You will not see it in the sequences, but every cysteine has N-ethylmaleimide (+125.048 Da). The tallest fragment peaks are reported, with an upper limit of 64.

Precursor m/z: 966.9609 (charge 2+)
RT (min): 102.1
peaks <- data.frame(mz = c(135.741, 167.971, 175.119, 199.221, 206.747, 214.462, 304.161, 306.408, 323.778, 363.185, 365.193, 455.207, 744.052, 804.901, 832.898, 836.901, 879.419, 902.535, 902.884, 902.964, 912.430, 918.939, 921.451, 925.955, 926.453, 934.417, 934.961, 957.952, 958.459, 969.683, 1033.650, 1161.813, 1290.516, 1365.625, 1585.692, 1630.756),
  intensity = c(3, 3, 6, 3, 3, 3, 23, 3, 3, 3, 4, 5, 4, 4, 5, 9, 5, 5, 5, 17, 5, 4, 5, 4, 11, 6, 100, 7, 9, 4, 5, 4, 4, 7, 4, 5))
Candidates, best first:
- M(ox)IGHLNEKDLSM(ox)LDER, very likely
Modifications: oxidation on M1 and oxidation on M12 | Elemental formula: C79H133N23O29S2 | Calculated mass: 1931.9081 Da | Precursor error: -0.4 ppm | Explained intensity: 60% | Bond coverage: 6 of 15 | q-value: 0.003 | Precursor neutral mass: 1931.907 Da
Explained peaks:
934.961 → parent-CH4SO++
304.161 → y2+
958.459 → parent-H2O++ 13C
836.901 → y14++
1365.625 → y11+
957.952 → parent-H2O++
175.119 → y1+
455.207 → b4+
879.419 → y7+
804.901 → y14-CH4SO++
365.193 → int. HLN

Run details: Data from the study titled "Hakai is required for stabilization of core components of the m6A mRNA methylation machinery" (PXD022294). The sample was taken from Drosophila melanogaster. Digested with trypsin. Acquisition details: instrument Q Exactive Plus, fragmentation HCD.